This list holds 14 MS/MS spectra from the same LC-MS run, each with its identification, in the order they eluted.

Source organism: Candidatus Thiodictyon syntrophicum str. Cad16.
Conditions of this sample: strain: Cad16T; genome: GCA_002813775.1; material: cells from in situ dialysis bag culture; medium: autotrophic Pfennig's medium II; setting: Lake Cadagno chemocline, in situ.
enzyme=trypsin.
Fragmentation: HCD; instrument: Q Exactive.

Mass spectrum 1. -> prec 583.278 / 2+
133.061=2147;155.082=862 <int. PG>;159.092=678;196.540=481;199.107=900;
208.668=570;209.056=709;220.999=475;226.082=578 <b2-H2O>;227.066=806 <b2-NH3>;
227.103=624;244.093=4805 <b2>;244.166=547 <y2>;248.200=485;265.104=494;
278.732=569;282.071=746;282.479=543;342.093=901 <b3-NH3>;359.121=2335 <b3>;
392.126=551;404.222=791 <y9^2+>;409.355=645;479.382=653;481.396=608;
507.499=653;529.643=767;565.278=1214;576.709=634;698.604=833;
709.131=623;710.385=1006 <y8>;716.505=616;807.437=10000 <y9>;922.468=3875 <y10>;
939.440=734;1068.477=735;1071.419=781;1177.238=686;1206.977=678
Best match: DQDPGAPGPSPK [90%]
Theoretical neutral mass: 1164.5411 Da
Protein: histidine kinase (THSYN_00890, A0A2K8U253)
Residues: 6-17
Residues whose order the peaks leave open: D1-Q2, G5-S10, P11-K12

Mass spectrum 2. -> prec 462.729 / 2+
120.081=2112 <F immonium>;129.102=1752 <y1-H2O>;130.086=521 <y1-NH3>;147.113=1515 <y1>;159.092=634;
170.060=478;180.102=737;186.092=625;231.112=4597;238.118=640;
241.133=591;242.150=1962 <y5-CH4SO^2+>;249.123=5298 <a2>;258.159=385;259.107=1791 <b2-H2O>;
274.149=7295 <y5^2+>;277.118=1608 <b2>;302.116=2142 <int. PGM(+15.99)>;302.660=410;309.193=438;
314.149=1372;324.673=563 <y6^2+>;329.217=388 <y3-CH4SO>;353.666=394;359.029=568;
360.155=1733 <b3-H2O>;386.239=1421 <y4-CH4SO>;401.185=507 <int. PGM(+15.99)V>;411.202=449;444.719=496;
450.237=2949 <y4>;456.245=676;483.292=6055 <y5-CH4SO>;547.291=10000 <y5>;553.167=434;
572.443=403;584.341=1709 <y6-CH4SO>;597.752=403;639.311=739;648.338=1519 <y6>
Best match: EFTPGM(+15.99)VK [99%]
Theoretical neutral mass: 923.4423 Da
Protein: Pyruvate-flavodoxin oxidoreductase (THSYN_04340, A0A2K8U3Z8)
Residues: 376-383
Residues whose order the peaks leave open: E1-F2, G5-V7

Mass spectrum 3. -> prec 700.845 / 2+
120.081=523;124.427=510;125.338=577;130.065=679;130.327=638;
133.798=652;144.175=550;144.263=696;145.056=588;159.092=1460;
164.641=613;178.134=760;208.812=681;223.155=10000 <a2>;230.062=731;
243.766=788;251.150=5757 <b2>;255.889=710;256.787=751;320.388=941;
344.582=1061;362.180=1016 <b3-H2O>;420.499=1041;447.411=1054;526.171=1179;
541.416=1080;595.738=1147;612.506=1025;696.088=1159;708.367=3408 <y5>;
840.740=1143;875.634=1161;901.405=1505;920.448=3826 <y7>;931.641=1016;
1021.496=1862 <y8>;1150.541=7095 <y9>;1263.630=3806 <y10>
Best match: HIETPDYQIER [99%]
Theoretical neutral mass: 1399.6732 Da
Protein: Ribonuclease E (rne, A0A2K8UCW3)
Residues: 474-484
Residues whose order the peaks leave open: P5-D6, Y7-R11

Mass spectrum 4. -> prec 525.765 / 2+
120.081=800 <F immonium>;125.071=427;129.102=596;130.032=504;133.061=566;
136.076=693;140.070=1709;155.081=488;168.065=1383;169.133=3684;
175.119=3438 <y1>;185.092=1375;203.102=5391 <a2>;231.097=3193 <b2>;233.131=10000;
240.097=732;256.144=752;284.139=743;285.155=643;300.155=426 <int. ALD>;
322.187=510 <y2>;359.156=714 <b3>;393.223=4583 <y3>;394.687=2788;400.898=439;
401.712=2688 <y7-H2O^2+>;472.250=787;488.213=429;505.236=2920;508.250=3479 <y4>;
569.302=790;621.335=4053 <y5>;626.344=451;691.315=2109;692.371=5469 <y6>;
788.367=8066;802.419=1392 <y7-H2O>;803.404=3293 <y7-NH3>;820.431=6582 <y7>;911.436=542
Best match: TEQALDAFR [99%]
Theoretical neutral mass: 1049.5142 Da
Protein: (2E,6E)-farnesyl diphosphate synthase (THSYN_23365, A0A2K8UDJ6)
Residues: 2-10
Residues whose order the peaks leave open: T1-E2

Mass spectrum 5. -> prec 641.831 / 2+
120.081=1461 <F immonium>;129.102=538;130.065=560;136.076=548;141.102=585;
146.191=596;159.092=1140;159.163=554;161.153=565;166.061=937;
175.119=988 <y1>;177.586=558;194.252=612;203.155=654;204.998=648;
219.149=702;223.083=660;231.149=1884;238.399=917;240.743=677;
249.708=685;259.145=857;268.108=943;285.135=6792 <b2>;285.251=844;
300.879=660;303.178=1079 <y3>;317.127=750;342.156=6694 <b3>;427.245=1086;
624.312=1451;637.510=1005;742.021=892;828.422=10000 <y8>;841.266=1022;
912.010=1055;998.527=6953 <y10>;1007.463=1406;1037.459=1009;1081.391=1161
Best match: FHGLPVVDDAGR [90%]
Theoretical neutral mass: 1281.6466 Da
Protein: Signal transduction protein (THSYN_20600, A0A2K8UC73)
Residues: 32-43
Residues whose order the peaks leave open: F1-H2, P5-D9, A10-G11

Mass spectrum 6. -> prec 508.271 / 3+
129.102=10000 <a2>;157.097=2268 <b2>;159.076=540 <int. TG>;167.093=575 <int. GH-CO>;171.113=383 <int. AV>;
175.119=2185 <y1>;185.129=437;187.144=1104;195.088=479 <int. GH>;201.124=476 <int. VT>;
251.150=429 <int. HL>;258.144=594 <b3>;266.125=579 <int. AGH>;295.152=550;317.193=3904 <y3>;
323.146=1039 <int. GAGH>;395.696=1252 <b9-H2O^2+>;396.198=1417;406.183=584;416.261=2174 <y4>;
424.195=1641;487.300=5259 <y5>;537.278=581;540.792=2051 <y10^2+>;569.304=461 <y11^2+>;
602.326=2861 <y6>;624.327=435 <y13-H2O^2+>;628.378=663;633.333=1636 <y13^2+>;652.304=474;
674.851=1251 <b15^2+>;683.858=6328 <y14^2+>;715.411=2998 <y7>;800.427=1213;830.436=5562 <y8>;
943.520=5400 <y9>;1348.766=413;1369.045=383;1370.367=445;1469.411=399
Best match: GVTGAGHLDLDAVAAR [99%]
Theoretical neutral mass: 1521.7900 Da
Protein: Tryptophan synthase alpha chain (trpA, A0A2K8U713)
Residues: 181-196
Residues whose order the peaks leave open: G1-V2, G4-A5

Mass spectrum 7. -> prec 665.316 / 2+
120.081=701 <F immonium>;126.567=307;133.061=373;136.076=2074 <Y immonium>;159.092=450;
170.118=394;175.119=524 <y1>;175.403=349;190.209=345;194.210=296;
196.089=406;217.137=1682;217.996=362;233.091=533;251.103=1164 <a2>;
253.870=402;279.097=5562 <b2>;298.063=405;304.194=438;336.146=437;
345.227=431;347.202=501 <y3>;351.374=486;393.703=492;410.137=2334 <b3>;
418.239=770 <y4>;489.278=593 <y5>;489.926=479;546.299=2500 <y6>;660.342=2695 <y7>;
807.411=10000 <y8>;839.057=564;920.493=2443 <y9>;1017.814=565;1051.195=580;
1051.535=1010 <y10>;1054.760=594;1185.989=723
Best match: YDMIFNGAAATR [99%]
Theoretical neutral mass: 1328.6183 Da
Protein: Sulfatase N-terminal domain-containing protein (THSYN_18015, A0A2K8UC79)
Residues: 464-475
Residues whose order the peaks leave open: Y1-D2, A10-T11

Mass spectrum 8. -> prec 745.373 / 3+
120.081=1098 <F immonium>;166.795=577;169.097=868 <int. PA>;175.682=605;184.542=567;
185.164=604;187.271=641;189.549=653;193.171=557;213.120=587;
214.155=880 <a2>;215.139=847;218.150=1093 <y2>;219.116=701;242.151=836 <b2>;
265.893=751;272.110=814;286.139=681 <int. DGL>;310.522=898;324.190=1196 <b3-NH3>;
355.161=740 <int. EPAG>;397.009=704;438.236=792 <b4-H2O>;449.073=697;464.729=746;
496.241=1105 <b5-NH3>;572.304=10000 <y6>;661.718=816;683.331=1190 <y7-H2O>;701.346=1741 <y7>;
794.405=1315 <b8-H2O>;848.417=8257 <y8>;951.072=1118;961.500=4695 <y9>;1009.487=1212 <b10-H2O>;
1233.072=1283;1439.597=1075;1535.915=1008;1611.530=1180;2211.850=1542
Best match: QLVDGLGESQM(+15.99)VIFEPAGEAK [90%]
Theoretical neutral mass: 2233.0936 Da
Protein: Thiol:disulfide interchange protein (THSYN_14465, A0A2K8U8W3)
Residues: 95-115
Residues whose order the peaks leave open: Q1-L2, V3-V12, P16-E19, A20-K21

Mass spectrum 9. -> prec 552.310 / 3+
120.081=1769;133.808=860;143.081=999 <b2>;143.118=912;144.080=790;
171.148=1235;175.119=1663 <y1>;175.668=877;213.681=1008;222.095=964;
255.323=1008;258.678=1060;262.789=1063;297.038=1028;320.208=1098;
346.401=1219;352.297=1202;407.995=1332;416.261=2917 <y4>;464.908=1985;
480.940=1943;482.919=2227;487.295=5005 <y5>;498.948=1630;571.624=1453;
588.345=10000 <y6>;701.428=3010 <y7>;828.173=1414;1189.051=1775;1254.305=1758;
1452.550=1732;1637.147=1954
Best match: AAIGQEVEGVITAAAVR [90%]
Theoretical neutral mass: 1653.9050 Da
Protein: Glycerol-3-phosphate dehydrogenase [NAD(P)+] (gpsA, A0A2K8UGB1)
Residues: 273-289
Residues whose order the peaks leave open: I3-V10, A14-V16

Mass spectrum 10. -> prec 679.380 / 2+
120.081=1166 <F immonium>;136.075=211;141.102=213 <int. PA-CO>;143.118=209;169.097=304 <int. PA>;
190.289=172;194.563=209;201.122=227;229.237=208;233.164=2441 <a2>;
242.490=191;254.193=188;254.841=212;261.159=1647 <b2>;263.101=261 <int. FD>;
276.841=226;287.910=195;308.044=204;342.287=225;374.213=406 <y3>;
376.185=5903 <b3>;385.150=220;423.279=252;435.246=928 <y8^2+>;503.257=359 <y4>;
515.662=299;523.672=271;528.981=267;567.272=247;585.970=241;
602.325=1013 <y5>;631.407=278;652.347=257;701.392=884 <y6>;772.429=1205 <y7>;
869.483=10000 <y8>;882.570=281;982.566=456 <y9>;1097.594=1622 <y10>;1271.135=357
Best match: LFDLPAVVEQAR [99%]
Theoretical neutral mass: 1356.7402 Da
Protein: CrtF (crtF, G5CKL6)
Residues: 244-255
Residues whose order the peaks leave open: L1-F2, Q10-R12

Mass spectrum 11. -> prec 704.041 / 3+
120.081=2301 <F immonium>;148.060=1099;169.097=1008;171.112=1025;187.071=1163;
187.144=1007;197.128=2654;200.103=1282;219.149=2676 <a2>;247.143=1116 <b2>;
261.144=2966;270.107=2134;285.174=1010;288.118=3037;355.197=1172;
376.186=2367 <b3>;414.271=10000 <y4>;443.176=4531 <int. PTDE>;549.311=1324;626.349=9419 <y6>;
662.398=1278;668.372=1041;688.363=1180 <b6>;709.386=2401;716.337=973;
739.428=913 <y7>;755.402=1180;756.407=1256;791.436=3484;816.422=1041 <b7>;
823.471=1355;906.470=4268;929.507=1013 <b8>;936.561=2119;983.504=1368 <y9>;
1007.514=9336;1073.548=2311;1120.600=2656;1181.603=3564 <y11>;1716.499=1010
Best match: FVEIQAQIPTDEIPDPAVK [99%]
Theoretical neutral mass: 2109.0994 Da
Protein: Uncharacterized protein (THSYN_22205, A0A2K8UCR9)
Residues: 114-132
Residues whose order the peaks leave open: F1-V2, I4-A6, P9-T10, D11-E12, P14-D15, P16-K19

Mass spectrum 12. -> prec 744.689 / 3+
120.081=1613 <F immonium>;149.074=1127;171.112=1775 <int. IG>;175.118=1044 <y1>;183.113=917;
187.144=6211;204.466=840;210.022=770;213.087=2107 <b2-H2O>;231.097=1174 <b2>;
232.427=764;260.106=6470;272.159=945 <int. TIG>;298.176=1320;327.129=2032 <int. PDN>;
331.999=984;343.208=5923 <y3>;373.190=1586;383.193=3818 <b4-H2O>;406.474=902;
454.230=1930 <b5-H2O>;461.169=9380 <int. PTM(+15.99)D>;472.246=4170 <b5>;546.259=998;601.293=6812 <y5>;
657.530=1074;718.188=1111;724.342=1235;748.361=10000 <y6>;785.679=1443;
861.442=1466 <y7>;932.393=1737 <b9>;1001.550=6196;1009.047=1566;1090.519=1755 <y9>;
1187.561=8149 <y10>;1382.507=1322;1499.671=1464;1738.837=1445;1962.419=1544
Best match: ETIGAPTM(+15.99)DLPDNLFEEPAR [99%]
Theoretical neutral mass: 2231.0416 Da
Protein: Trigger factor (tig, A0A2K8UC42)
Residues: 322-341
Residues whose order the peaks leave open: E1-T2, I3-A5, P6-D9, D12-N13, P18-A19

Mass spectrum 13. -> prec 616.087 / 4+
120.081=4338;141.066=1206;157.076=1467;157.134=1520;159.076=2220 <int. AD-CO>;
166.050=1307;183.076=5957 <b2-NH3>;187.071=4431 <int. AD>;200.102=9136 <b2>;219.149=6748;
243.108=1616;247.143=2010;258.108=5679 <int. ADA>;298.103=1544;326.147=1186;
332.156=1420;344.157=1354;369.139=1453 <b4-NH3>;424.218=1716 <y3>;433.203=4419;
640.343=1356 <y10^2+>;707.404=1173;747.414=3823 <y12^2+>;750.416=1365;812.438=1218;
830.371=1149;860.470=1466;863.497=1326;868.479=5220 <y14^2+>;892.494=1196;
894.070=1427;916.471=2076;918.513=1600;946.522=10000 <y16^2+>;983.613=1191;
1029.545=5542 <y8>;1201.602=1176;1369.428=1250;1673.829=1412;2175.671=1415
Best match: AQADALGVLETLHLLVQQHNYK [90%]
Theoretical neutral mass: 2460.3125 Da
Protein: Hemerythrin (THSYN_04950, A0A2K8U4A1)
Residues: 97-118
Residues whose order the peaks leave open: A1-Q2, A3-L6, G7-V8, L9-E10, T11-L12, H13-L14, L15-H19, N20-K22

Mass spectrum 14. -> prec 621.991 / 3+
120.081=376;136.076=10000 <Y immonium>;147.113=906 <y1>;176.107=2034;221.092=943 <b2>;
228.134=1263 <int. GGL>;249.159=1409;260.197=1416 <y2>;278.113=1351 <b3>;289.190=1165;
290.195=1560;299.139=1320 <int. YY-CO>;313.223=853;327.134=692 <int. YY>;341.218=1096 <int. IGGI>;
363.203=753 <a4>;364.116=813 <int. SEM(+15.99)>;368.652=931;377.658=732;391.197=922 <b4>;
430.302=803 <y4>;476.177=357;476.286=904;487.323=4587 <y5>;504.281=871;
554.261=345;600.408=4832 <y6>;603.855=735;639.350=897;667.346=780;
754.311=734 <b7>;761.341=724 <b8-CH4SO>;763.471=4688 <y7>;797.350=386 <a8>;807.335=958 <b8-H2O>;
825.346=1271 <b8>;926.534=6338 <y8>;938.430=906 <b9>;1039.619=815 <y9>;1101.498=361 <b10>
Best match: YGGLSEM(+15.99)ALYYIGGIIK [99%]
Theoretical neutral mass: 1862.9488 Da
Protein: Glutamine synthetase (THSYN_00045, A0A2K8U1V3)
Residues: 286-302
Residues whose order the peaks leave open: Y1-G2, S5-M7, G14-I15